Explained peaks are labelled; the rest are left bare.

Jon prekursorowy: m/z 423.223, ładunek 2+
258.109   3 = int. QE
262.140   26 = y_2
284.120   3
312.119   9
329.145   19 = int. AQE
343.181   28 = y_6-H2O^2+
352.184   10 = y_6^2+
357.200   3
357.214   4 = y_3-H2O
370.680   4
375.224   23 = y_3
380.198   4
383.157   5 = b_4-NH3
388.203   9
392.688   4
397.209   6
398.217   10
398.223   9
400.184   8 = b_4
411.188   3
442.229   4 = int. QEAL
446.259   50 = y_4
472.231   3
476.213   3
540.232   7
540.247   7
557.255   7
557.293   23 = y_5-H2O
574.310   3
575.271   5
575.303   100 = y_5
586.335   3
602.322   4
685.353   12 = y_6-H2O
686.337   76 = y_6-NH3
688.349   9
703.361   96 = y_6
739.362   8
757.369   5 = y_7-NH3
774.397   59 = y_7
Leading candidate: AAQEALDK
Probability correct: 99%
PTMs: none
Chemical formula: C35H60N10O14
Calculated mass: 844.4290 Da
Intensity explained: 82%
Bond coverage: 6 of 7
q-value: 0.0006

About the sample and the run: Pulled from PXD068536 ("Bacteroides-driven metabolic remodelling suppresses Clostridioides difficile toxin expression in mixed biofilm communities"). Organism of origin: Phocaeicola dorei CL02T00C15. Experimental condition: strain: CL02T00C15; medium: SAB+ broth. Protein digestion was performed with trypsin. Data acquired on timsTOF Pro.